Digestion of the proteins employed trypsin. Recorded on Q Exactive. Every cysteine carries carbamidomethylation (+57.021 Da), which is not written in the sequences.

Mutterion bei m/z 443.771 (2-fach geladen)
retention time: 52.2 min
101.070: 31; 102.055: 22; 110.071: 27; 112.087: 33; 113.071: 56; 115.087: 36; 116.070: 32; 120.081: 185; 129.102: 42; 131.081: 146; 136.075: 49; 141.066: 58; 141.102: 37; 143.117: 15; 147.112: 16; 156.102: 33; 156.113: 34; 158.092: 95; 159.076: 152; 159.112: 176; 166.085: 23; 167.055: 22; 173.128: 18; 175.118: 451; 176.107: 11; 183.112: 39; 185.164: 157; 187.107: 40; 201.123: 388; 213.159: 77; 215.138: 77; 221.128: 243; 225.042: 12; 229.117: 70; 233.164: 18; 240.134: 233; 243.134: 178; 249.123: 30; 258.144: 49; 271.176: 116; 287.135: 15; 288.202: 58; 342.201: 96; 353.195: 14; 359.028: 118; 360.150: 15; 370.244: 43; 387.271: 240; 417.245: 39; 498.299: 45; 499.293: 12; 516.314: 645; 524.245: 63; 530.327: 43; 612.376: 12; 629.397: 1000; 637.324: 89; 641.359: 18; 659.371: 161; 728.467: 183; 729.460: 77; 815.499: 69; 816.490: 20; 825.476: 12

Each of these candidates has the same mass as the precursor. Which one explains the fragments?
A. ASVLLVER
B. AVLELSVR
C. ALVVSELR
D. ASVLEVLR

Option D.

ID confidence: 0.99
Ions assigned: 102.055: imm. E; 112.087: imm. R-NH3; 131.081: a2+; 141.066: b2-H2O+; 158.092: y1-NH3+; 159.076: b2+; 159.112: int. SV-CO; 175.118: y1+; 185.164: int. VL-CO; 187.107: int. SV; 201.123: int. EV-CO; 213.159: int. VL; 215.138: int. LE-CO; 229.117: int. EV; 240.134: b3-H2O+; 243.134: int. LE; 258.144: b3+; 271.176: y2-NH3+; 288.202: y2+; 342.201: int. VLE; 370.244: y3-NH3+; 387.271: y3+; 498.299: y4-H2O+; 516.314: y4+; 612.376: y5-NH3+; 629.397: y5+; 728.467: y6+; 815.499: y7+